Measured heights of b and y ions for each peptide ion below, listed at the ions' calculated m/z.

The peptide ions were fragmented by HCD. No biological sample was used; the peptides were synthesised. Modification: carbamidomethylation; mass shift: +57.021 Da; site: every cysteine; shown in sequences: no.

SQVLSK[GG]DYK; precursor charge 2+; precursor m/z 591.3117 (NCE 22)
147.113 ... 60 y1
216.098 ... 1000 b2
310.176 ... 270 y2
315.166 ... 570 b3
425.203 ... 60 y3
428.250 ... 190 b4
483.766 ... 90 y7 2+
515.282 ... 60 b5
547.796 ... 40 y8 2+
667.341 ... 110 y4
754.373 ... 550 y5
757.420 ... 30 b6
867.457 ... 950 y6
872.447 ... 230 b7
966.525 ... 1000 y7
1035.510 ... 60 b8

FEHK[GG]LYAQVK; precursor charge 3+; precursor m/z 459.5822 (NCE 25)
147.113 ... 110 y1
223.142 ... 10 y4 2+
246.181 ... 100 y2
277.118 ... 110 b2
304.674 ... 80 y5 2+
328.661 ... 70 b4 2+
361.216 ... 10 y6 2+
374.240 ... 90 y3
385.203 ... 270 b5 2+
414.177 ... 160 b3
445.277 ... 650 y4
466.735 ... 120 b6 2+
482.285 ... 120 y7 2+
502.253 ... 40 b7 2+
550.814 ... 390 y8 2+
566.283 ... 50 b8 2+
608.340 ... 1000 y5
615.336 ... 220 y9 2+
656.315 ... 80 b4
721.424 ... 220 y6
769.399 ... 80 b5
932.462 ... 10 b6
963.562 ... 20 y7
1003.500 ... 10 b7
1131.558 ... 10 b8

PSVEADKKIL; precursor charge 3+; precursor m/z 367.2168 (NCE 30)
132.102 ... 1000 y1
185.092 ... 667 b2
245.186 ... 133 y2
251.192 ... 133 y4 2+
284.160 ... 433 b3
344.224 ... 200 y6 2+
373.281 ... 433 y3
408.745 ... 333 y7 2+
413.203 ... 500 b4
428.232 ... 367 b8 2+
458.279 ... 233 y8 2+
484.774 ... 167 b9 2+
501.376 ... 300 y4
501.795 ... 667 y9 2+
599.267 ... 167 b6
616.403 ... 200 y5
687.440 ... 333 y6
727.362 ... 133 b7
816.483 ... 667 y7

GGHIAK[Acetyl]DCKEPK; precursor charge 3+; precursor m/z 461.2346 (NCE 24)
147.113 ... 100 y1
244.166 ... 870 y2
251.155 ... 30 y4 2+
252.109 ... 330 b3
303.672 ... 40 b6 2+
331.171 ... 590 y5 2+
361.185 ... 30 b7 2+
365.193 ... 170 b4
388.684 ... 30 y6 2+
436.230 ... 90 b5
473.737 ... 70 y7 2+
501.303 ... 30 y4
505.248 ... 80 b9 2+
509.255 ... 370 y8 2+
565.797 ... 490 y9 2+
569.769 ... 1000 b10 2+
606.336 ... 80 b6
618.296 ... 100 b11 2+
634.327 ... 60 y10 2+
661.334 ... 50 y5
721.363 ... 270 b7
776.361 ... 60 y6
881.393 ... 60 b8
1009.488 ... 10 b9